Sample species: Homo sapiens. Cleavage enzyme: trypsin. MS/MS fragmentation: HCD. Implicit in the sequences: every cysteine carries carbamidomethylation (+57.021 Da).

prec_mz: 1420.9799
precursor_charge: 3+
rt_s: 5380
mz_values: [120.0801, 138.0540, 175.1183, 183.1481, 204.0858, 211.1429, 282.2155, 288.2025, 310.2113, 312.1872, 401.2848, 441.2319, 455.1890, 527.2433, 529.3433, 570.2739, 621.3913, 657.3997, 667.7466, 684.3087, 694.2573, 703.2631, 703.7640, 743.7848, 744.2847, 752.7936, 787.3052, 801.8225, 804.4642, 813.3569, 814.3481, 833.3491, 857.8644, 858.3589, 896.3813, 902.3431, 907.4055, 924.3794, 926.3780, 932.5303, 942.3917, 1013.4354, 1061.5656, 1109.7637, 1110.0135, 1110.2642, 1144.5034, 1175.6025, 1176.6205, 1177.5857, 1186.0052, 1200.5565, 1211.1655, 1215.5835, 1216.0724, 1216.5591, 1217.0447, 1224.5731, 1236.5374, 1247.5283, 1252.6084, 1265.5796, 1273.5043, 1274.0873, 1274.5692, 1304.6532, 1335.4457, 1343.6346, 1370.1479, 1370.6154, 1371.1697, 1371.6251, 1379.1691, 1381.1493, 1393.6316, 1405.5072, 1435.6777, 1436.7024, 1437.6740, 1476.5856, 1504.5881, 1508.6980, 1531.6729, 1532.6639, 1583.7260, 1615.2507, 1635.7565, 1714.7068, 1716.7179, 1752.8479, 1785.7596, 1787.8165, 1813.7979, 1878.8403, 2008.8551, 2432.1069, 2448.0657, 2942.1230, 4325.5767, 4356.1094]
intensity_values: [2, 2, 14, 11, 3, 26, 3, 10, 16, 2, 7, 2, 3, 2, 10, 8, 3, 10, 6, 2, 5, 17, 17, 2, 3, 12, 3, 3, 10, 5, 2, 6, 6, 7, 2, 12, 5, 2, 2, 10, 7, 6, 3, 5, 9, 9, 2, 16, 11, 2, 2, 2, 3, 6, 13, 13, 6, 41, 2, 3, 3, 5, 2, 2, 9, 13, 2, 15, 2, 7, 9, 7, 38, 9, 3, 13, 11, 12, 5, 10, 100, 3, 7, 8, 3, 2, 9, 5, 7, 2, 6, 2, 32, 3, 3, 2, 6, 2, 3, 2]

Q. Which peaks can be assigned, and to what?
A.
ion	m/z
imm F	120.0801
y1	175.1183
int PL-CO	183.1481
int PL	211.1429
y2	288.2025
int VPL	310.2113
int PLT	312.1872
y3	401.2848
int PLTE	441.2319
y4	529.3433
int PLTEE	570.2739
int PLVPLT	621.3913
y5	657.3997
b12²⁺	667.7466
b13-H2O²⁺	694.2573
b13²⁺	703.2631
b13²⁺ iso1	703.7640
b14-H2O²⁺	743.7848
b14-NH3²⁺	744.2847
b14²⁺	752.7936
b7	787.3052
y6	804.4642
b16²⁺	857.8644
b16²⁺ iso1	858.3589
b8	902.3431
b17²⁺	907.4055
y7	932.5303
y8	1061.5656
y9	1175.6025
y20-H2O²⁺	1215.5835
y20-NH3²⁺	1216.0724
y20²⁺	1224.5731
y21-NH3²⁺	1265.5796
y21²⁺	1274.0873
y10	1304.6532
y23-H2O²⁺	1370.1479
y23²⁺	1379.1691
b13	1405.5072
y11	1435.6777
a14	1476.5856
b14	1504.5881
y13	1635.7565
b16	1714.7068
b17	1813.7979
y15	1878.8403

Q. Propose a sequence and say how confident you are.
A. AADDREEDGCSQAVPLVPLTEENEEAMENEQFQQLLR
Assignment confidence: 99%

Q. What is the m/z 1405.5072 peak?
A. m/z 1405.5072 is labelled b13, which refers to the first 13 residues (AADDREEDGCSQA), charge 1+.